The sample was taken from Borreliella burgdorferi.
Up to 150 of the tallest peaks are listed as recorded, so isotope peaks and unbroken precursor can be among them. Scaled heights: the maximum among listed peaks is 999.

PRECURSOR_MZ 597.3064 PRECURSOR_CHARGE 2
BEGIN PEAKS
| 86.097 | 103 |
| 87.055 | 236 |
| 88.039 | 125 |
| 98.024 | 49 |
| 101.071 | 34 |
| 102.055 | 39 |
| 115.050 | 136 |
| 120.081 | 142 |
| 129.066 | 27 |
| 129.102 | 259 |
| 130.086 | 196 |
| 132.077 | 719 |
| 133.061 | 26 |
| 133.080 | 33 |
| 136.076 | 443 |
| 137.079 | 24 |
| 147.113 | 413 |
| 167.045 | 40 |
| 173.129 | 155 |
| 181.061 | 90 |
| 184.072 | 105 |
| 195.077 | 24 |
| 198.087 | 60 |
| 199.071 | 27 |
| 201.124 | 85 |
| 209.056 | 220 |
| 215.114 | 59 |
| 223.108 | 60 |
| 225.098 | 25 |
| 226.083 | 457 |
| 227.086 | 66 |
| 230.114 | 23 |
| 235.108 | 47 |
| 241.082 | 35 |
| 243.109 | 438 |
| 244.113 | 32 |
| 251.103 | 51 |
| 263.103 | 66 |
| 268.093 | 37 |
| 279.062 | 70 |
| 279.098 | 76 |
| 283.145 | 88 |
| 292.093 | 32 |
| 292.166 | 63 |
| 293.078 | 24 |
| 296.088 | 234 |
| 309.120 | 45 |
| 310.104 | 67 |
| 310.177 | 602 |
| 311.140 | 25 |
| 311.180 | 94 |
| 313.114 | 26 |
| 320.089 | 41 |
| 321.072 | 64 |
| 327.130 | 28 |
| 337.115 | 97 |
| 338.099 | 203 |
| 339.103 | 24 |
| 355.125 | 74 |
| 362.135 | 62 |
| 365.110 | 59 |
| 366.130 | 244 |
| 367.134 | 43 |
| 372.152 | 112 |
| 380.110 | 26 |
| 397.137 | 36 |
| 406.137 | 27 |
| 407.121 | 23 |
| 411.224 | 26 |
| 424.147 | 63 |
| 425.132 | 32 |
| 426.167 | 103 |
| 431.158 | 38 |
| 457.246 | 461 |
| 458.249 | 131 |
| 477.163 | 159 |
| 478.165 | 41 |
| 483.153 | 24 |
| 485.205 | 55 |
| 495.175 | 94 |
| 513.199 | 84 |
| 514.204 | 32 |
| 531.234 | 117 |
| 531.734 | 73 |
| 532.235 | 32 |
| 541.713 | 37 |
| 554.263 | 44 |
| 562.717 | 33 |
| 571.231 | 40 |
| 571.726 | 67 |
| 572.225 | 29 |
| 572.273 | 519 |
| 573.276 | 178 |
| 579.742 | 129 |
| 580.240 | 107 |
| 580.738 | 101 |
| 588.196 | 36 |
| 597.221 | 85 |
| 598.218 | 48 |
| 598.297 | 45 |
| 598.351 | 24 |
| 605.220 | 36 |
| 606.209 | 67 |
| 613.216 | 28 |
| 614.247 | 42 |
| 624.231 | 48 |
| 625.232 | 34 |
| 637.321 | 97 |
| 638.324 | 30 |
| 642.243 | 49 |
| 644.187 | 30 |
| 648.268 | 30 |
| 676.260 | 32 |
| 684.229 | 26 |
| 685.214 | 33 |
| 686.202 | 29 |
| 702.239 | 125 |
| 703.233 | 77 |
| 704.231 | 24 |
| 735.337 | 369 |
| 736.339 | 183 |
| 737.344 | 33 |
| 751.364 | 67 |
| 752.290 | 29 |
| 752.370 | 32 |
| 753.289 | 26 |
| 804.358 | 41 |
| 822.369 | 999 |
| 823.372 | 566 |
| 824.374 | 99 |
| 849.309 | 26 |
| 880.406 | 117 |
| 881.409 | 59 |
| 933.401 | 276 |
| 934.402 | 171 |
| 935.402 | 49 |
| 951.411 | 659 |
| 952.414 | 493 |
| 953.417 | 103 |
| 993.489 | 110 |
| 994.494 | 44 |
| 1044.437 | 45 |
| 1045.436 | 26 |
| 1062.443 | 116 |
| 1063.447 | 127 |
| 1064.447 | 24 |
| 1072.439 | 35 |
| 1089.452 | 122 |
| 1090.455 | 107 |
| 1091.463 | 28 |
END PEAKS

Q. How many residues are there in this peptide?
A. 8 amino acid residues.

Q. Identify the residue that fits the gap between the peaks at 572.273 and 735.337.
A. Gap of 163.064 observed, consistent with residue mass 163.063 for tyrosine (Y).

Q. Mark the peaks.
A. 147.11 -> y1 | 310.18 -> y2 | 457.25 -> y3 | 572.27 -> y4 | 735.34 -> y5 | 129.10 -> y1-H2O | 130.09 -> y1-NH3 | 292.17 -> y2-H2O | 554.26 -> y4-H2O | 426.17 -> internal YN(+0.98)F | 86.10 -> Imm-L/I | 120.08 -> Imm-F | 136.08 -> Imm-Y | 137.08 -> Imm-Y+i | 311.18 -> y2+i | 458.25 -> y3+i | 573.28 -> y4+i | 736.34 -> y5+i | 737.34 -> y5+2i

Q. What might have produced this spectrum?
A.
#1 (+42.01)-RFLYN(+0.98)FYK [very strong]